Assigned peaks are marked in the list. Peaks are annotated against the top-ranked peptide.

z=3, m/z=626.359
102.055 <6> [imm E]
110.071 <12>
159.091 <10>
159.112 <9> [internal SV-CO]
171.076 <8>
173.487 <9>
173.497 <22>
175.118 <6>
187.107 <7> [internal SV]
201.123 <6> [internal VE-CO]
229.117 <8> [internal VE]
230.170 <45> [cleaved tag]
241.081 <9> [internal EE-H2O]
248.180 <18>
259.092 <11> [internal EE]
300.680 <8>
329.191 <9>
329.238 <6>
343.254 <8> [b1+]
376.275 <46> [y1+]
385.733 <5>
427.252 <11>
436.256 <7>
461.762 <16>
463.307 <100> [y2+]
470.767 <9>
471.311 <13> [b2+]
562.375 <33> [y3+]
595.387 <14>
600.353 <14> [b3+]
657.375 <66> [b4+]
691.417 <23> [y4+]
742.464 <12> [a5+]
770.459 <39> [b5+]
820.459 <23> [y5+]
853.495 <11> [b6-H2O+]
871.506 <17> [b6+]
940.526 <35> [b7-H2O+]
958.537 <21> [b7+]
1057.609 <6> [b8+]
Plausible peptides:
1. [+229.1629]-LQEGLTSVEEVSK[+229.1629] - secure, 99%
PTMs: a TMT 6/10/11-plex tag on the N-terminus and a TMT 6/10/11-plex tag on K13
Monoisotopic mass: 1876.0559 Da
Bond coverage: 12 of 12
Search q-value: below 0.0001
Observed mass: 1876.055 Da
Residues whose order the peaks leave open: none

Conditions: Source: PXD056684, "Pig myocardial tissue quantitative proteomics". Taxonomy: Sus scrofa domesticus. Conditions of this sample: strain: Large White; material: myocardial tissue. The protease used was trypsin. Instrument = Orbitrap Fusion; fragmentation = HCD.